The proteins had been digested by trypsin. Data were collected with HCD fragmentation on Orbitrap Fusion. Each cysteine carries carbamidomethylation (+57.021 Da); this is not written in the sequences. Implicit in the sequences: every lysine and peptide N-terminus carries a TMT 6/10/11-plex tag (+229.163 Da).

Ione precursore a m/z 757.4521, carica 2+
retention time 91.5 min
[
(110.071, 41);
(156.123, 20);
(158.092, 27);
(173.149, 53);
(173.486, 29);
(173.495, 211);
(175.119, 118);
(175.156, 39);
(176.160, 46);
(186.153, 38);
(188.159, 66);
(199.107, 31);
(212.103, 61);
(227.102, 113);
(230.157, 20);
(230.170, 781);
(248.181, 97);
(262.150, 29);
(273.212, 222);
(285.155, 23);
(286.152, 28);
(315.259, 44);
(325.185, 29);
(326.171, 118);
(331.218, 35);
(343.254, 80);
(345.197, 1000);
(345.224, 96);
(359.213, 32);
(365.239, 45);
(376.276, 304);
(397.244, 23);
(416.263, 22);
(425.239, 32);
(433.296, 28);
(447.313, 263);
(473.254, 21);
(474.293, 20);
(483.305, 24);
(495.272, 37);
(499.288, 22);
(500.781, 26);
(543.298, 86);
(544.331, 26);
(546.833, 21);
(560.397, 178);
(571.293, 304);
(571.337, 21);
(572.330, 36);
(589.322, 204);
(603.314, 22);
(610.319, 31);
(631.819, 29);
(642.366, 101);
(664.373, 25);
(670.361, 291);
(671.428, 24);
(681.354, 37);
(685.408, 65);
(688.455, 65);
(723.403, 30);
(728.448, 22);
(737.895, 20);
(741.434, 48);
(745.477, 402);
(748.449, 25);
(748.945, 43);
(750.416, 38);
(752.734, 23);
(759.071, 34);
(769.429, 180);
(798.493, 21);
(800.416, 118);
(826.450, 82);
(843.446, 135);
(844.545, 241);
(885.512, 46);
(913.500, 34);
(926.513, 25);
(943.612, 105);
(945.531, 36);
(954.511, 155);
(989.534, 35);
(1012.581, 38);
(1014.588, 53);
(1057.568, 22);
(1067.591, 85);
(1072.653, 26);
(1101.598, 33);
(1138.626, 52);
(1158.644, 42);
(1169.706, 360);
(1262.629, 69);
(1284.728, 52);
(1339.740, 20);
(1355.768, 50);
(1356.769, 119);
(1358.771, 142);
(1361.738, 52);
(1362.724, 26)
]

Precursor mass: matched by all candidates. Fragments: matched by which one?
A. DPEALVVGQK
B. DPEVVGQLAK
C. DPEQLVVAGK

Answer: B

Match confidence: 0.99
Fragment matches: 199.107 (int. PE-CO) | 227.102 (int. PE) | 230.170 (intact tag) | 285.155 (int. VGQ) | 326.171 (int. PEV) | 345.197 (b1) | 376.276 (y1) | 425.239 (int. PEVV) | 447.313 (y2) | 543.298 (a3) | 560.397 (y3) | 571.293 (b3) | 610.319 (int. PEVVGQ) | 642.366 (a4) | 670.361 (b4) | 671.428 (y4-NH3) | 688.455 (y4) | 728.448 (y5-NH3) | 741.434 (a5) | 745.477 (y5) | 748.449 (p-H2O 2+) | 748.945 (p-NH3 2+) | 769.429 (b5) | 826.450 (b6) | 844.545 (y6) | 926.513 (a7) | 943.612 (y7) | 954.511 (b7) | 1067.591 (b8) | 1072.653 (y8) | 1138.626 (b9) | 1169.706 (y9)